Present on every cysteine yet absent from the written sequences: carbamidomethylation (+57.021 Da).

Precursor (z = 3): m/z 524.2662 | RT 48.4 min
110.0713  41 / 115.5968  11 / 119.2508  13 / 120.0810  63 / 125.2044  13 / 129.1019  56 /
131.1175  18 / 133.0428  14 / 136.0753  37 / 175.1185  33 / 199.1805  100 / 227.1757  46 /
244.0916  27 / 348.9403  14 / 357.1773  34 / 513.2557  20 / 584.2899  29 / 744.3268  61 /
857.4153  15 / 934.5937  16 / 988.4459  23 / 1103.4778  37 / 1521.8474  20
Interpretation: LILQDMLCAGSHGR, very strong
PTMs: only the fixed ones | Calculated mass: 1569.7756 Da | Mass error: +0.8 ppm | Matched intensity: 65% | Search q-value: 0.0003 | Protein: Serine protease 29 (Prss29, D4AEK6) | Position in protein: 208-221 | Observed mass: 1569.777 Da | Residues the ladder does not order: L3-Q4, G10-G13
Fragment assignments: imm H 110.0713, imm C(cam) 133.0428, y1 175.1185, a2 199.1805, b2 227.1757, int QD 244.0916, int LQD 357.1773, y5 513.2557, y6 584.2899, y7 744.3268, y8 857.4153, y9 988.4459, y10 1103.4778

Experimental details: The sample under study is from Rattus rattus. Exploratory bottom-up proteomics of rat limb bones to see how post-mortem conditions affect bone protein decay over short forensic timescales. Whole carcasses and excised fleshed limbs were exposed on a plastic surface, and defleshed bones were buried in soil. Samples were retrieved at intervals over 28 weeks, with 0-week controls. Sample details: material: limb bone; extract: acid-insoluble guanidine hydrochloride extract. The digest was prepared with trypsin. The mass spectrometer used for acquisition was Q Exactive HF.